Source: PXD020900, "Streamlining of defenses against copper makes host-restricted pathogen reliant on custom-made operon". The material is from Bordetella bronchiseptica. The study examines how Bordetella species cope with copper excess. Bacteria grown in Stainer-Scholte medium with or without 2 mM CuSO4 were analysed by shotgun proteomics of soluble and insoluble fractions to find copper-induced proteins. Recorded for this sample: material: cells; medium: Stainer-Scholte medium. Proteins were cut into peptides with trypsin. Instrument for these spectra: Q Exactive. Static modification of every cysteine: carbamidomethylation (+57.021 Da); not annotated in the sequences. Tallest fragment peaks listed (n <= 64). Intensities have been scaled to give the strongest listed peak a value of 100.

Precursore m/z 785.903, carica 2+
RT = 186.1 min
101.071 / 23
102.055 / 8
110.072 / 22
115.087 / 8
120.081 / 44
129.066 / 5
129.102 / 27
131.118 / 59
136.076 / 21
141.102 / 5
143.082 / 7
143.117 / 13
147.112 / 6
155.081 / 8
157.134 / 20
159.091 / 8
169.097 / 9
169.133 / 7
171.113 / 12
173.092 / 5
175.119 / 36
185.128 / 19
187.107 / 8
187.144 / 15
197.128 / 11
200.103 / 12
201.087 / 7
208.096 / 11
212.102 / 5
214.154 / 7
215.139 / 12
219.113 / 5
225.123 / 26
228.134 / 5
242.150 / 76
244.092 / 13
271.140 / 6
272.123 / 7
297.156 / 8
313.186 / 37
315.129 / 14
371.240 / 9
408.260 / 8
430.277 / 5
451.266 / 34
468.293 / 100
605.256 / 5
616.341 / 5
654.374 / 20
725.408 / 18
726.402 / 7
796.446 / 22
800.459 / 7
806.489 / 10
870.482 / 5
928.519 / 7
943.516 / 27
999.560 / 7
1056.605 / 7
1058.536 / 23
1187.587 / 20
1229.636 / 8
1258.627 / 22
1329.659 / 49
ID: LQAAEDFAAWPPVR (confident)
Mods: none | Elemental formula: C73H107N19O20 | Calculated mass: 1569.7940 Da | Matched intensity: 63% | Backbone bonds with an ion: 11 of 13 | Protein: oligopeptidase A (L490_2331, A0ABR4RG06) | Location: 115-128 | Species: Bordetella bronchiseptica | Observed mass: 1569.791 Da | Order taken from the database: L1-Q2, P12-V13
Annotated peaks: immonium Q (101.071); immonium E (102.055); AA-28 internal (115.087); immonium F (120.081); AA internal (143.082); immonium W (159.091); PV-28 internal (169.133); AE-28 internal (173.092); y1 (175.119); PV internal (197.128); QA internal (200.103); AE internal (201.087); a2 (214.154); FA internal (219.113); b2-17 (225.123); b2 (242.150); QAA internal (271.140); AAE internal (272.123); b3 (313.186); y3 (371.240); y4-17 (451.266); y4 (468.293); y5 (654.374); y6 (725.408); y7 (796.446); y8 (943.516); y9 (1058.536); y10 (1187.587); y11 (1258.627); y12 (1329.659)